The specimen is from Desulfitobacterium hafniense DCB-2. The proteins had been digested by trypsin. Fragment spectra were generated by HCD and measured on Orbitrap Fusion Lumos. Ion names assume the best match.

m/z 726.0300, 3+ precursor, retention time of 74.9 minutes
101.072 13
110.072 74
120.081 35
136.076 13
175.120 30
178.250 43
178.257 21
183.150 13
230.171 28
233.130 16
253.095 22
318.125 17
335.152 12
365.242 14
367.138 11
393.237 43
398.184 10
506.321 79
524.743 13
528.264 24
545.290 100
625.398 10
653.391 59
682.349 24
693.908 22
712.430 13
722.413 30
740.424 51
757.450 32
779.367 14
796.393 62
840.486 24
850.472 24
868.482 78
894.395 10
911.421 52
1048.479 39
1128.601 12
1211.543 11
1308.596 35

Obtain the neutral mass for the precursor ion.
Multiplying (m/z − 1.00728) by 3 gives a neutral mass of 2175.068 Da.

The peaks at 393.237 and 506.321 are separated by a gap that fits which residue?
It works out to 113.084, which fits leucine or isoleucine (L/I) (residue mass 113.084).

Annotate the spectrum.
{"y1 +R": 175.120, "y2 +C(+57.02)": 335.152, "y4 +PL": 545.290, "y5 +H": 682.349, "y6 +N": 796.393, "y7 +D": 911.421, "y8 +H": 1048.479, "y8 2+": 524.743, "y9 +Y": 1211.543, "y10 +P": 1308.596, "b1 +(+229.16)-Y": 393.237, "b2 +L": 506.321, "b3 +F": 653.391, "b4 +S": 740.424, "b5 +Q": 868.482, "b7 +PY": 1128.601, "y2-NH3": 318.125, "y4-NH3": 528.264, "y6-NH3": 779.367, "y7-NH3": 894.395, "b4-H2O": 722.413, "b5-H2O": 850.472, "a1": 365.242, "a3": 625.398, "a4": 712.430, "a5": 840.486, "int(HD)": 253.095, "int(HDN)": 367.138, "int(PYH)": 398.184, "imm Q": 101.072, "imm H": 110.072, "imm F": 120.081, "imm Y": 136.076, "whole tag": 230.171}

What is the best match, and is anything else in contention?
(+229.16)-YLFSQPYHDNHPLC(+57.02)R
Estimated confidence: 99%
Lower-ranked matches: none

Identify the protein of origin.
DEAD/DEAH box helicase domain protein (Dhaf_0631, B8FV51), residues 1494 to 1508.